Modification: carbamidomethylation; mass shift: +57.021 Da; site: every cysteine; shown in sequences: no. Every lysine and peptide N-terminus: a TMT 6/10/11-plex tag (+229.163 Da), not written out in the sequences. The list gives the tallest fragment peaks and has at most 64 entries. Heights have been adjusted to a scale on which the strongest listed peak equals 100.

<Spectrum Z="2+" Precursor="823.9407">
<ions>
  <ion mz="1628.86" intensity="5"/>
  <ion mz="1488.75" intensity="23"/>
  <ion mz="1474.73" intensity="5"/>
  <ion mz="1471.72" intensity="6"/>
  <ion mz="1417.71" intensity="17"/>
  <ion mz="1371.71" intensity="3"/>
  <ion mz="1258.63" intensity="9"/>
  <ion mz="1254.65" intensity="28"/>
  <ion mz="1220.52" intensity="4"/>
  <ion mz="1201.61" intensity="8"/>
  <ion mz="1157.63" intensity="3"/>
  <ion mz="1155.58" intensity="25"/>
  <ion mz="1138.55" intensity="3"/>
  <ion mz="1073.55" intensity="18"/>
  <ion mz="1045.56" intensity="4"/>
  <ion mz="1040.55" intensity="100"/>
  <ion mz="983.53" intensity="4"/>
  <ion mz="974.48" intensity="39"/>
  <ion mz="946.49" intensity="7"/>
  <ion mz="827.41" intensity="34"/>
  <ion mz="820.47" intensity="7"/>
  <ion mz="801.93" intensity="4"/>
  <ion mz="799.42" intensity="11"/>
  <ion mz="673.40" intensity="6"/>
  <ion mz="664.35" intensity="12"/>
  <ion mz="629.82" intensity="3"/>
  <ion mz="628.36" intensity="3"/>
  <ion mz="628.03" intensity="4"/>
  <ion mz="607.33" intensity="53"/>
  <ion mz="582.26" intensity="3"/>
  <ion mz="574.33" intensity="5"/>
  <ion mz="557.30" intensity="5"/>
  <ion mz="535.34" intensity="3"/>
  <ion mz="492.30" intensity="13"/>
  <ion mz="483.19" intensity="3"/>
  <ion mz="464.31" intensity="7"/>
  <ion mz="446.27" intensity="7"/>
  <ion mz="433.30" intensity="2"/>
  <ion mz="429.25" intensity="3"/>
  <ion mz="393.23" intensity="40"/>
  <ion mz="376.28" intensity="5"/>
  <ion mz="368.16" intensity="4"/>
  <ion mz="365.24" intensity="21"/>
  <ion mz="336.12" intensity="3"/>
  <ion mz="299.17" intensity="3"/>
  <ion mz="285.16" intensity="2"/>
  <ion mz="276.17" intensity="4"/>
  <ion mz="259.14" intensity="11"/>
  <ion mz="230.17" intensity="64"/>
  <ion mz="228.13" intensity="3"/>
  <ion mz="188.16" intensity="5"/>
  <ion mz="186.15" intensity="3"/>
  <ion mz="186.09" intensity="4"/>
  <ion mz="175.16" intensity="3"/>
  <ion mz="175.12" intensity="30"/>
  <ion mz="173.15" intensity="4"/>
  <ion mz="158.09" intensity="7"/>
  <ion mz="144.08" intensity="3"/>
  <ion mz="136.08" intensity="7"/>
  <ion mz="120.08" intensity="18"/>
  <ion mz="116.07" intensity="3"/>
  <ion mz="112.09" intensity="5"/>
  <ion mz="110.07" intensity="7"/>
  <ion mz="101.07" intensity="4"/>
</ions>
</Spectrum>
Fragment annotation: y1 +R 175.12 | y2 +T 276.17 | y4 +GL 446.27 | y5 +Q 574.33 | y6 +V 673.40 | y7 +F 820.47 | y8 +Y 983.53 | y9 +G 1040.55 | y10 +D 1155.58 | y11 +V 1254.65 | b1 +Y 393.23 | b2 +V 492.30 | b3 +D 607.33 | b4 +G 664.35 | b5 +Y 827.41 | b6 +F 974.48 | b7 +V 1073.55 | b8 +Q 1201.61 | b9 +G 1258.63 | b10 +L 1371.71 | y1-NH3 158.09 | y2-NH3 259.14 | y4-NH3 429.25 | y5-NH3 557.30 | y10-NH3 1138.55 | a1 365.24 | a2 464.31 | a5 799.42 | a6 946.49 | a7 1045.56 | int. QG 186.09 | int. VQ 228.13 | int. VQG 285.16 | int. QGL 299.17 | int. DGY 336.12 | int. GYF 368.16 | int. DGYF 483.19 | imm(Q) 101.07 | imm(R-NH3) 112.09 | imm(F) 120.08 | imm(Y) 136.08 | cleaved tag 230.17
Best candidate: YVDGYFVQGLTR, 99%
Chemical formula: C74[13C]4H116N17[15N]O21
Share of listed intensity explained: 84%
Backbone bonds with an ion: 11 of 11
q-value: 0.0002

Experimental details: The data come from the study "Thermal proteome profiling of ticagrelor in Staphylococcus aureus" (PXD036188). The sample analysed here came from Staphylococcus aureus. Sample conditions: tmt mix: ticagrelor doses and temperatures (2D thermal proteome profiling). enzyme=trypsin. Measurements were performed with Q Exactive as the instrument.